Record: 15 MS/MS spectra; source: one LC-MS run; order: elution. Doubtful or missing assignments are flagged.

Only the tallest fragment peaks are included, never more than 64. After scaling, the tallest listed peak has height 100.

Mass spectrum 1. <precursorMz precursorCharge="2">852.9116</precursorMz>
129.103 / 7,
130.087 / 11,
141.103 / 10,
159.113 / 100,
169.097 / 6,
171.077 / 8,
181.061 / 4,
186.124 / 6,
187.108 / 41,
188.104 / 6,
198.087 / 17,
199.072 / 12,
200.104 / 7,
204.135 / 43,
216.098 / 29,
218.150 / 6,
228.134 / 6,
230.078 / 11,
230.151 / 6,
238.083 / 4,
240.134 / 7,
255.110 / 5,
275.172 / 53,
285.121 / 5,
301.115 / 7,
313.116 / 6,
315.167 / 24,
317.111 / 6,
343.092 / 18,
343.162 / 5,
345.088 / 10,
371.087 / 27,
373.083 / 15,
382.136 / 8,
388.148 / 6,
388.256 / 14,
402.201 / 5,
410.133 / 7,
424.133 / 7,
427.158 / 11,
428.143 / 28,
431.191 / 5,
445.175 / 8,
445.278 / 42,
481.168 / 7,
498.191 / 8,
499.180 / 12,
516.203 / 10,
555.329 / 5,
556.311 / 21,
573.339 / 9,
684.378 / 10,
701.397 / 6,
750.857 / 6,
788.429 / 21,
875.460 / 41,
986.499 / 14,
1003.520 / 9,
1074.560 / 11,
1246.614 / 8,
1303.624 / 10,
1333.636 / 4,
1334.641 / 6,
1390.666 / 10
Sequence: none found

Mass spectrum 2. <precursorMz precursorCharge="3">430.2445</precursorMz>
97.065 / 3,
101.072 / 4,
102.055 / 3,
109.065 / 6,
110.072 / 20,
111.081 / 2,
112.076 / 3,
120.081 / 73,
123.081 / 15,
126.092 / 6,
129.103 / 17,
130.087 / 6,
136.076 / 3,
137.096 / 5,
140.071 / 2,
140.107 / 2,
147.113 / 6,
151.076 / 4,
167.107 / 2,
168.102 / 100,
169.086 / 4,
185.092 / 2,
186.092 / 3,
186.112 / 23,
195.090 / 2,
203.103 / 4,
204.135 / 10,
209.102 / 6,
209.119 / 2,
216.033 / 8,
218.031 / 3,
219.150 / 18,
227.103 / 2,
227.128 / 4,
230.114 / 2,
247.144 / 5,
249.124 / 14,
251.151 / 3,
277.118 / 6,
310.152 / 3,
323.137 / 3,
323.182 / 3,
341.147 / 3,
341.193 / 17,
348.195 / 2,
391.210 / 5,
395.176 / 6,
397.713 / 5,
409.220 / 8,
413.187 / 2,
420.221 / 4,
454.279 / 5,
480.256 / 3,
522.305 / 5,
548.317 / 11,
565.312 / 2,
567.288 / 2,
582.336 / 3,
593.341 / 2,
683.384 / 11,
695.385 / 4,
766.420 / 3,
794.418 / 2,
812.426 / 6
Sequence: HATVIAFGSTRK picked at isotope +1
Match probability: 0.90
Interpreted peaks: 120.081 F immonium; 110.072 H immonium; 129.103 y1-H2O; 548.317 y5; 409.220 b4; 147.113 y1; 130.087 y1-NH3; 209.102 b2; 391.210 b4-H2O; 522.305 b5; 695.385 y6; 766.420 y7; 310.152 b3; 593.341 b6; 348.195 y6++

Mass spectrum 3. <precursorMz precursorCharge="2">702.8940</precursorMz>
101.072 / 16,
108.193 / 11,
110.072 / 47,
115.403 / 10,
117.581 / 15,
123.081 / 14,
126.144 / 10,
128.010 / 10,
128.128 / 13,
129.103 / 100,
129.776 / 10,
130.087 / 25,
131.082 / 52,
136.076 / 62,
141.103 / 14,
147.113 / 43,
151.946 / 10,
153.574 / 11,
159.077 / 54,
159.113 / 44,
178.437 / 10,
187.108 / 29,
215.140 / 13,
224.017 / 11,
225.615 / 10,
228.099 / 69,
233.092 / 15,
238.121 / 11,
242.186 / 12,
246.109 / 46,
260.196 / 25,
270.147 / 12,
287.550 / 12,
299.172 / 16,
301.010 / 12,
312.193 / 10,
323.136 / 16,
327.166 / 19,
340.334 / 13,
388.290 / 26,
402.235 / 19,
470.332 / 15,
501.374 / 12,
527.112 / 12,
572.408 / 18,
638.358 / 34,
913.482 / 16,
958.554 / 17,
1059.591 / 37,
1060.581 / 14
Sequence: SASVTEQEALKLK picked at isotope +1
Match probability: 0.99
Interpreted peaks: 129.103 y1-H2O; 228.099 b3-H2O; 159.077 b2; 131.082 a2; 246.109 b3; 147.113 y1; 1059.591 y9; 388.290 y3; 130.087 y1-NH3; 260.196 y2; 327.166 b4-H2O; 572.408 y5; 958.554 y8; 101.072 Q immonium; 501.374 y4; 242.186 y2-H2O

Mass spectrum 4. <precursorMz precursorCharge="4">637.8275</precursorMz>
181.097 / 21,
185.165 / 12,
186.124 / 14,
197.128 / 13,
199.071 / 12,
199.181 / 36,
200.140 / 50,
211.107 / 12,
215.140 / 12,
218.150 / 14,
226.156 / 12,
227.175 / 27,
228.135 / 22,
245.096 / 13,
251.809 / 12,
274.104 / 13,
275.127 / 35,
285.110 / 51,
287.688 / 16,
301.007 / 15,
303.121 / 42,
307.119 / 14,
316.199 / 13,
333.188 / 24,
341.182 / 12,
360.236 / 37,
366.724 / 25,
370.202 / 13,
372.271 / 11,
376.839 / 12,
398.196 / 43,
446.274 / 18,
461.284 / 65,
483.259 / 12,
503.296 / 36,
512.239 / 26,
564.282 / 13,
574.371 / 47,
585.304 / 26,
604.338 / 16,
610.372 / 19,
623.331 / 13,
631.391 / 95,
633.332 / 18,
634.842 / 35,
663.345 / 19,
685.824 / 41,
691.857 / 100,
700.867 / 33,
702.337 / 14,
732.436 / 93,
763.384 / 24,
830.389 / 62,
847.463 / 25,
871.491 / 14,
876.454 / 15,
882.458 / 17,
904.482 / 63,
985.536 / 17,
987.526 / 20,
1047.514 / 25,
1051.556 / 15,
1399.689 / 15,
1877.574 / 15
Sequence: (fo)-HHINPTGRFVVGGPM(ox)GDTGLTGRK
Match probability: 0.40
Interpreted peaks: 691.857 b13-H2O++; 631.391 y6; 732.436 y7; 461.284 y4; 904.482 y9; 285.110 b2-H2O; 200.140 int(IN-CO); 574.371 y5; 398.196 b3-H2O; 303.121 b2; 360.236 y3; 275.127 a2; 634.842 b11-H2O++; 700.867 b13++; 512.239 b4-H2O; 585.304 b10-H2O++; 366.724 y7++; 847.463 y8; 228.135 int(IN); 987.526 y10-CH4SO; 663.345 b12-H2O++; 633.332 prec-H2O++++; 882.458 y17++; 287.688 y5++; 316.199 y6++; 245.096 int(PM(ox)); 197.128 int(LT-H2O); 274.104 int(GDT); 215.140 int(LT)

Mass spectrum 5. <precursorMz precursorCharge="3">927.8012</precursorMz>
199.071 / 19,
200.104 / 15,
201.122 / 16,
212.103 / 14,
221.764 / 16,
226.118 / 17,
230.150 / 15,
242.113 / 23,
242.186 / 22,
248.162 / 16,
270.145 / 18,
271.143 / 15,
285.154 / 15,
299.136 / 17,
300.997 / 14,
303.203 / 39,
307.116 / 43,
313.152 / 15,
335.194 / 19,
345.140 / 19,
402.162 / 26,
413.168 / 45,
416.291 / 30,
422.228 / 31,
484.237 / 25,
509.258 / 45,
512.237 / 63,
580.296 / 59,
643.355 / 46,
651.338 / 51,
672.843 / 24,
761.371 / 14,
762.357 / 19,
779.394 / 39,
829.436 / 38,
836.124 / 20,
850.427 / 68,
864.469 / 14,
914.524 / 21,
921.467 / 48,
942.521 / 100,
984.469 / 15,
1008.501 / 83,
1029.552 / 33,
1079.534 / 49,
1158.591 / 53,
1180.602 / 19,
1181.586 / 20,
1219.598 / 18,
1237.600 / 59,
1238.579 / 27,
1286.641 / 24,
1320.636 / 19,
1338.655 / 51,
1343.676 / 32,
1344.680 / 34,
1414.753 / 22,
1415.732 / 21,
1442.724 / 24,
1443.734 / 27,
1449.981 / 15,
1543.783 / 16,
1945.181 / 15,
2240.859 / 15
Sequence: STVARQWLSEQGVTGTASAAQAASSSTK picked at isotope +1
Match probability: 0.99
Interpreted peaks: 942.521 b8; 1008.501 y11; 850.427 y9; 1237.600 y14; 580.296 y6; 1158.591 b10; 1338.655 y15; 651.338 y7; 1079.534 y12; 921.467 y10; 643.355 b6; 509.258 y5; 779.394 y8; 829.436 b7; 1344.680 b12 13C; 1029.552 b9; 1343.676 b12; 422.228 y4; 402.162 int(SEQG); 914.524 a8; 1320.636 y15-H2O; 335.194 y3; 345.140 int(SEQ); 1219.598 y14-H2O; 270.145 b3-H2O; 1543.783 b14; 248.162 y2; 201.122 int(TV); 200.104 int(AQ); 271.143 int(AAQ); 230.150 y2-H2O

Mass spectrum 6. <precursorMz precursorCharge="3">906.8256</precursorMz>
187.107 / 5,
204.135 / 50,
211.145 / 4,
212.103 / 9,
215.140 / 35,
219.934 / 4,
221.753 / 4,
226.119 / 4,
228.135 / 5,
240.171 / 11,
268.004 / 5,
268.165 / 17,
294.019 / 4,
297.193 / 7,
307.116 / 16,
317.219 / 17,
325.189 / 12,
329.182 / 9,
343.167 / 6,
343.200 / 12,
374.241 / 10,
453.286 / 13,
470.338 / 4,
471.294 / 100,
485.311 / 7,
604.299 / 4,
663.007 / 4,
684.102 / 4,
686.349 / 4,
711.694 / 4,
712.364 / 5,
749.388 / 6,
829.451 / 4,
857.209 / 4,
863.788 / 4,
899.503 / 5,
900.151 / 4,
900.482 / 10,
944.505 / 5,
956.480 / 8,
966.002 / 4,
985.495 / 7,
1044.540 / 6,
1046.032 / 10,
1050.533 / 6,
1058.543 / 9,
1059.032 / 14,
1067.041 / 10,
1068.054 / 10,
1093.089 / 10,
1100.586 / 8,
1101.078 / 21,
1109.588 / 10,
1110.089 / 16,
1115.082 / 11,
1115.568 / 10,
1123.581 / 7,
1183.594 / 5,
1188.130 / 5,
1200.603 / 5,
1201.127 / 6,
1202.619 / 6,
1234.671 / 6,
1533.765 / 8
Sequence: ADRHPLRPREQSGIWEGFIPGIGK picked at isotope +2
Match probability: 0.90
Interpreted peaks: 471.294 y5; 204.135 y2; 317.219 y3; 268.165 int(IPG); 325.189 int(PGIG); 1115.082 b19-NH3++; 1067.041 b18++; 900.482 b15++; 374.241 y4; 956.480 b16-NH3++; 1123.581 b19++; 228.135 int(GIG); 899.503 y9-H2O; 187.107 y2-NH3; 211.145 int(PL); 900.151 prec-H2O+++; 829.451 b7-NH3

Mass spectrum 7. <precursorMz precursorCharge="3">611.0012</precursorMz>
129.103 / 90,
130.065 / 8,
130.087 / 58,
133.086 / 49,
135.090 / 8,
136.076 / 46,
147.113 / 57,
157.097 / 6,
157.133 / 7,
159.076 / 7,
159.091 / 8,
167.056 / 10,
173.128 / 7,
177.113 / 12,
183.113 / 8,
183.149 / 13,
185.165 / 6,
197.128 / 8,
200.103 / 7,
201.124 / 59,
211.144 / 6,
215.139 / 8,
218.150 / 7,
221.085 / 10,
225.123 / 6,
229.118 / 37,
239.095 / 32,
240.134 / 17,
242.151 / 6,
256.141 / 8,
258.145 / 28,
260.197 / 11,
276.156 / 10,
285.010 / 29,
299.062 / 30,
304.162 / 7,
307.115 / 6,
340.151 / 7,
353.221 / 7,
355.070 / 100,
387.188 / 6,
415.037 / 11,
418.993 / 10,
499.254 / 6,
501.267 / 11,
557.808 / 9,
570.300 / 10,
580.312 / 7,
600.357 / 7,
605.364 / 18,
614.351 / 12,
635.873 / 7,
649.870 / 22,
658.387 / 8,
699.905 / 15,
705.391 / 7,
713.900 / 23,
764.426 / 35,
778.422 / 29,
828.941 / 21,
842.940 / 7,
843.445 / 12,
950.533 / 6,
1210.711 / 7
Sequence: (fo)-ARSLNFQRLLAQEEK
Match probability: 0.55
Interpreted peaks: 129.103 y1-H2O; 130.087 y1-NH3; 147.113 y1; 778.422 b13++; 258.145 y2-H2O; 713.900 b12++; 649.870 b11++; 843.445 b14++ 13C; 614.351 b10++; 501.267 b8++; 276.156 y2; 570.300 b5; 557.808 b9++; 256.141 b2; 842.940 b14++; 705.391 b12-NH3++; 387.188 y3-H2O

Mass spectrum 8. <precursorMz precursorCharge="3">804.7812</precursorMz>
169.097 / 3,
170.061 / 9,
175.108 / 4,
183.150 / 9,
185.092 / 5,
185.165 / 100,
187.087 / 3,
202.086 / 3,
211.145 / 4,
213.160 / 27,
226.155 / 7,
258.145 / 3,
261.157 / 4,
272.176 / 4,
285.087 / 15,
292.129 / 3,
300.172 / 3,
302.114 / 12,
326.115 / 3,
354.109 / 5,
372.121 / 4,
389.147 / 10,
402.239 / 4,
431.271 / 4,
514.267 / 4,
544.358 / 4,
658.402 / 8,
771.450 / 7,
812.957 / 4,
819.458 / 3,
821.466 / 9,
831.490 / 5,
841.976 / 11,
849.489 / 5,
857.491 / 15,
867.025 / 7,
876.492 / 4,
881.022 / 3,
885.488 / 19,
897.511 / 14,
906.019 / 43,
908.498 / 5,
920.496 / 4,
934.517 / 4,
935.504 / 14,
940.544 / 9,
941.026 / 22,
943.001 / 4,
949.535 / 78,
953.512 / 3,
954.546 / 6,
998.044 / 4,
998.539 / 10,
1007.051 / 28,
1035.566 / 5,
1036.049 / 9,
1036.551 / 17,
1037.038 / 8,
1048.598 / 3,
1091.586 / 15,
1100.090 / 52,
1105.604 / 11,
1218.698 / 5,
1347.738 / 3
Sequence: VIWDSPPLREIGLNYNIRQK picked at isotope +1
Match probability: 0.99
Interpreted peaks: 185.165 a2; 949.535 y16++; 1100.090 y18++; 906.019 y15++; 1007.051 y17++; 213.160 b2; 941.026 y16-NH3++; 857.491 y14++; 1091.586 y18-NH3++; 897.511 y15-NH3++; 935.504 y7; 302.114 int(WD); 1105.604 y9; 998.539 y17-NH3++; 389.147 int(WDS); 821.466 y6; 183.150 int(PL-CO); 658.402 y5; 185.092 int(SP); 908.498 b8; 1218.698 y10; 211.145 int(PL); 544.358 y4; 272.176 int(IW-CO); 998.044 y17-H2O++; 431.271 y3; 514.267 b4; 258.145 y2-NH3; 1048.598 y8; 1347.738 y11; 300.172 int(IW)

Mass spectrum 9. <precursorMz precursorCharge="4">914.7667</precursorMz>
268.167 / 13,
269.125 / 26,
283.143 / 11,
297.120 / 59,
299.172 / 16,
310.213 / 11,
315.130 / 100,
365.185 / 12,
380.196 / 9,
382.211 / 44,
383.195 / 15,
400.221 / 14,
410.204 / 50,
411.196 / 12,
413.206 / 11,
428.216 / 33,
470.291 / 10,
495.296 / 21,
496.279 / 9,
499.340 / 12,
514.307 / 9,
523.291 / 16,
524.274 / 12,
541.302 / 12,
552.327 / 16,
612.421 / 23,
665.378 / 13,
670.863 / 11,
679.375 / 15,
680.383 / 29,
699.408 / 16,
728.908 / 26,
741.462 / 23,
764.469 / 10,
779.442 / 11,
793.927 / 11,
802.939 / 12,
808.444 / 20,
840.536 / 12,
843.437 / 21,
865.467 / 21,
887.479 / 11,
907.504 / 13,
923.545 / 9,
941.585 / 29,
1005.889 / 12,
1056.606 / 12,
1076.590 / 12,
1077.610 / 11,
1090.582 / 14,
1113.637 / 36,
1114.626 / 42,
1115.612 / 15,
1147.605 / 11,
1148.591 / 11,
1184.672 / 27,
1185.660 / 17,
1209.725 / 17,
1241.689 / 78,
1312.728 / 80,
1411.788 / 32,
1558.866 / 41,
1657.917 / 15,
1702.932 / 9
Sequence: ENAILVPQRAVQQGPQGPIVFVAGAGDTVEIRPVK picked at isotope +2
Match probability: 0.95
Interpreted peaks: 315.130 b3; 1312.728 y13; 1241.689 y12; 297.120 b3-H2O; 410.204 b4-H2O; 1558.866 y15; 1113.637 y10; 428.216 b4; 1411.788 y14; 941.585 y8; 680.383 int(PQRAVQ); 1184.672 y11; 612.421 y5; 741.462 y6; 865.467 b8; 552.327 int(PQRAV); 299.172 int(NAI); 523.291 b5-H2O; 1657.917 y16; 400.221 a4; 268.167 int(GPI); 541.302 b5; 840.536 y7; 499.340 y4; 524.274 b5-NH3; 1056.606 y9; 283.143 int(QGP); 310.213 int(LVP); 380.196 int(PQGP)

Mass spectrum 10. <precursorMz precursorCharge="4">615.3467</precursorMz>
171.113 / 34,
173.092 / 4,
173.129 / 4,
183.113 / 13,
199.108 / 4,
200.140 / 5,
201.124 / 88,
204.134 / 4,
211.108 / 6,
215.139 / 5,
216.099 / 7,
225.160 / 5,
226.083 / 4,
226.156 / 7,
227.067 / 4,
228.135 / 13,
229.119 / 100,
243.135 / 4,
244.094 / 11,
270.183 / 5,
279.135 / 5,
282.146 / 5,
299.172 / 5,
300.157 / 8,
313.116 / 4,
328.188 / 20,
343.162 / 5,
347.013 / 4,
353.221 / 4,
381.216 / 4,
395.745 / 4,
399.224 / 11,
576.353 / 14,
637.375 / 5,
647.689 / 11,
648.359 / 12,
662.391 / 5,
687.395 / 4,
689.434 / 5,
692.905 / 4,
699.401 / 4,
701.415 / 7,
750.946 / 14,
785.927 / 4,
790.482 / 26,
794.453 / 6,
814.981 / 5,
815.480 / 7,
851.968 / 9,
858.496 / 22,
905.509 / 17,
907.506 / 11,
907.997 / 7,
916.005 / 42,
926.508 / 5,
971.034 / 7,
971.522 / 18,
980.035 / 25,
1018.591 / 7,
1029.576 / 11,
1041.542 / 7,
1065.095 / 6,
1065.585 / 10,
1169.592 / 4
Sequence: VEVAVQDSQVQRVLDTITRTAK picked at isotope +2
Match probability: 0.99
Interpreted peaks: 229.119 b2; 201.124 a2; 916.005 y16++; 171.113 int(VA); 790.482 y7; 980.035 y17++; 858.496 y15++; 328.188 b3; 971.522 y17-NH3++; 905.509 y8; 750.946 y13++; 576.353 y5; 228.135 int(VQ); 399.224 b4; 1029.576 y18++; 244.094 int(QD); 907.506 y16-NH3++; 300.157 int(EVA); 1018.591 y9; 701.415 y12++; 815.480 y14++ 13C; 216.099 int(SQ); 971.034 y17-H2O++; 211.108 b2-H2O; 1065.095 y19++; 299.172 int(AVQ); 270.183 int(VAV); 689.434 y6; 215.139 int(TI); 282.146 int(EVA-H2O); 814.981 y14++; 200.140 y2-H2O; 343.162 int(VQD); 692.905 y12-NH3++; 173.092 int(TA); 395.745 y7++; 381.216 b4-H2O

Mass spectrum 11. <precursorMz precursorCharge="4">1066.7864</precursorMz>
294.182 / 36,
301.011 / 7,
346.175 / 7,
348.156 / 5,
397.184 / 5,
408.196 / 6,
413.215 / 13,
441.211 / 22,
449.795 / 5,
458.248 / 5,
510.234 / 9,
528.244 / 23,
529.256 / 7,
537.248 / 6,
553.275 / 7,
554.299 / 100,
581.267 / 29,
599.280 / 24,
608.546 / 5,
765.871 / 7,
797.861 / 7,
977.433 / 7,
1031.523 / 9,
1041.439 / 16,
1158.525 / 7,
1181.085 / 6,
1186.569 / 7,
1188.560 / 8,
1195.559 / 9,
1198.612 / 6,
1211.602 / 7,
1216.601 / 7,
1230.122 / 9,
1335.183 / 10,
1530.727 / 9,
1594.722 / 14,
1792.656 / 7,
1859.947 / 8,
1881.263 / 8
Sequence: TTTHSAPFTLEQIGTGTARFPSGVPIPTHTDQM(ox)VDPYFK picked at isotope +2
Match probability: 0.55
Interpreted peaks: 554.299 y4; 294.182 y2; 581.267 b6-H2O; 599.280 b6; 528.244 b5; 441.211 b4; 1594.722 y13; 413.215 a4; 1195.559 y10-CH4SO; 1530.727 y13-CH4SO; 510.234 b5-H2O; 765.871 y13-CH4SO++; 1186.569 b11; 797.861 y13++; 1158.525 y9; 346.175 int(PFT); 1198.612 b34+++; 408.196 int(PYF); 397.184 int(THSA)

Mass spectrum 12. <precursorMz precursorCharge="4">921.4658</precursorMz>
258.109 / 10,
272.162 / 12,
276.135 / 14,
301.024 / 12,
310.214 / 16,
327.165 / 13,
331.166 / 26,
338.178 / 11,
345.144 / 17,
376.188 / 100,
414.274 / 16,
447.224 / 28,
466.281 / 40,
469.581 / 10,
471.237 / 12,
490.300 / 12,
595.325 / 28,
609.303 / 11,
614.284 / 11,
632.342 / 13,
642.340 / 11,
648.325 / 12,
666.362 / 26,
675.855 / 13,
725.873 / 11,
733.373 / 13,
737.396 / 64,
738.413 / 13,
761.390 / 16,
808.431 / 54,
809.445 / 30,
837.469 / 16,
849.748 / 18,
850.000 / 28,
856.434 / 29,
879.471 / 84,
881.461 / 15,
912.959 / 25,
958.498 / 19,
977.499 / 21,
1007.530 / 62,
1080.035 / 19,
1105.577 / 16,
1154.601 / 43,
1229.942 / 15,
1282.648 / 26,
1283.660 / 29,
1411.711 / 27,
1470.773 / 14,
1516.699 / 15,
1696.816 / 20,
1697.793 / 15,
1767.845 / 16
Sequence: DLFAPVLYHRAGADTSVTAGDIEQFQAAAAEYRK picked at isotope +1
Match probability: 0.90
Interpreted peaks: 376.188 b3; 879.471 y8; 737.396 y6; 1007.530 y9; 808.431 y7; 1154.601 y10; 466.281 y3; 1283.660 y11 13C; 447.224 b4; 595.325 y4; 1411.711 y12; 666.362 y5; 1282.648 y11; 1696.816 y15; 345.144 int(GADT); 310.214 int(PVL); 1767.845 y16; 276.135 int(QF); 738.413 b7-H2O; 272.162 int(VTA); 471.237 y12+++; 642.340 b11++; 258.109 int(EQ)

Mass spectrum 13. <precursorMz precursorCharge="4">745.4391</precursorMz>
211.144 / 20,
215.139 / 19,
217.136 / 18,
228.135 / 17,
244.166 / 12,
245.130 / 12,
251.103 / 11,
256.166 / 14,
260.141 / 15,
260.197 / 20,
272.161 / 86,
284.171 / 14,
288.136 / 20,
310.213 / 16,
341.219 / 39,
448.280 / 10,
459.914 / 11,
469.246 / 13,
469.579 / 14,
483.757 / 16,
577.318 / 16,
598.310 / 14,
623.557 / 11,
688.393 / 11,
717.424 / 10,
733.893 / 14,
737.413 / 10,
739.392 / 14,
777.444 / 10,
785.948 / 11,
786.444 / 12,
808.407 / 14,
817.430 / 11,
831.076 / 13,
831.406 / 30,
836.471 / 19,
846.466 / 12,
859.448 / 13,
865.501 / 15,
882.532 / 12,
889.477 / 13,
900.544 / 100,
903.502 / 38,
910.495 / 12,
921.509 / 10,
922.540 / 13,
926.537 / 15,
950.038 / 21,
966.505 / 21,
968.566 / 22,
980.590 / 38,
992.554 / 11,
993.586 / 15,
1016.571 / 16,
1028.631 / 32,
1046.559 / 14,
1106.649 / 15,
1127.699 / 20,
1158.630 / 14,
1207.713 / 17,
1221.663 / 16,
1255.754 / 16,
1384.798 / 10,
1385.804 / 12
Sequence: SLALPRLATGVGGLTWEQVKPLIESTLK picked at isotope +1
Match probability: 0.99
Interpreted peaks: 900.544 y8; 272.161 b3; 980.590 b10; 1028.631 y9; 950.038 y17++; 260.197 y2; 1127.699 y10; 836.471 y14++; 228.135 int(GGL); 1255.754 y11; 577.318 y5; 926.537 y26+++; 882.532 y8-H2O; 244.166 a3; 786.444 y13++ 13C; 1385.804 y12 13C; 785.948 y13++; 448.280 y4; 777.444 y13-NH3++; 921.509 y16++; 1384.798 y12

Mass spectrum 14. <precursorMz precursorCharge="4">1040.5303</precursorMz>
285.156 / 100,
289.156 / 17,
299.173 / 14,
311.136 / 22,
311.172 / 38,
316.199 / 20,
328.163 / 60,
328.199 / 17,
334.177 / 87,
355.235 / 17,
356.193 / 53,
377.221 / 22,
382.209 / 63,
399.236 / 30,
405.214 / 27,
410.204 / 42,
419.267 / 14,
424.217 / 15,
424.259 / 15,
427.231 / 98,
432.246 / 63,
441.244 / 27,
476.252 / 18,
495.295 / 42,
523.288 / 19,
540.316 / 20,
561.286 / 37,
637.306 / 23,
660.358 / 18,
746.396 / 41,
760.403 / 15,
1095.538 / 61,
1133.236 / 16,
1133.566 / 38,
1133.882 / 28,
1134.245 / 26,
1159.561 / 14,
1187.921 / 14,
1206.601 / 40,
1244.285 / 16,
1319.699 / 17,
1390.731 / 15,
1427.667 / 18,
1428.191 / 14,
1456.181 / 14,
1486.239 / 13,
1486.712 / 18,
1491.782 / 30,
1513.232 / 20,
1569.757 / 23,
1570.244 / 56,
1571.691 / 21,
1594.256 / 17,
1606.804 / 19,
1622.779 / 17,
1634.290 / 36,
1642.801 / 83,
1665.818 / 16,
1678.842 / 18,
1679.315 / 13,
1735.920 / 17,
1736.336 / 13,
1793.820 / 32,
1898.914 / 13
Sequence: VGQAAIGYIPTDQEWRFVNIYEDTATSMRALVEGIDK picked at isotope +2
Match probability: 0.90
Interpreted peaks: 285.156 b3; 427.231 b5; 334.177 int(IGY); 1642.801 y28++; 432.246 y4; 1095.538 y28+++; 328.163 int(GQAA); 1570.244 b28-H2O++; 356.193 b4; 410.204 b5-NH3; 746.396 y14++; 1206.601 y31+++; 1133.566 y29+++ 13C; 561.286 y5; 1634.290 y28-NH3++; 1491.782 y14; 399.236 a5; 405.214 int(AIGY); 540.316 b6; 523.288 b6-NH3; 1606.804 y15; 660.358 y6; 328.199 a4; 1319.699 y12; 1133.236 y29+++; 1244.285 y32+++; 1390.731 y13; 760.403 b8; 1486.239 y25++; 1898.914 y17

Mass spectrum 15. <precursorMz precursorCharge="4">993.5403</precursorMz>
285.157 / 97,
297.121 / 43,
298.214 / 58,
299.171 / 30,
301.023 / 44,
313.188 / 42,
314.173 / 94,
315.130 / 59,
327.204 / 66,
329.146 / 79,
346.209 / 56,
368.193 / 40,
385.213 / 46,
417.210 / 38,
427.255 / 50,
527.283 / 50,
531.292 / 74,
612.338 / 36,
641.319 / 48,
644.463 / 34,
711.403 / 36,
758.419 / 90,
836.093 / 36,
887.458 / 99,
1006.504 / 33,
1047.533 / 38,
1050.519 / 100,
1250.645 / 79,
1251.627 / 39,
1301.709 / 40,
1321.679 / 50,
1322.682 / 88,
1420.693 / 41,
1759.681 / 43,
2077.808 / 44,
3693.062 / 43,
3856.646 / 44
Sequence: LALEANVIAQEAQLGQLLSHLHANIASLYENLGQAQK picked at isotope +2
Match probability: 0.85
Interpreted peaks: 1050.519 y9; 887.458 y8; 285.157 int(ANV); 314.173 y6-NH3++; 758.419 y7; 1322.682 y12 13C; 1250.645 y11; 329.146 int(AQE); 531.292 y5; 327.204 int(NVI); 315.130 int(EAN); 298.214 b3; 346.209 y3; 1321.679 y12; 427.255 b4; 297.121 int(EAN-H2O); 313.188 int(IAQ); 1047.533 y19++; 711.403 b7; 612.338 b6; 299.171 int(QLG)

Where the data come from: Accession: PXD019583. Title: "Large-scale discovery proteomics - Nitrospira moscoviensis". The biological source of the sample is Nitrospira moscoviensis. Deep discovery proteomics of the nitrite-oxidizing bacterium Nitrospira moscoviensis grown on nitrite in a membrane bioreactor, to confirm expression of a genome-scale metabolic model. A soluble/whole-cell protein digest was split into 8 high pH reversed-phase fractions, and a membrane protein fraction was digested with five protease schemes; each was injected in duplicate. Protein digestion was performed with trypsin. Spectrometer: Q Exactive.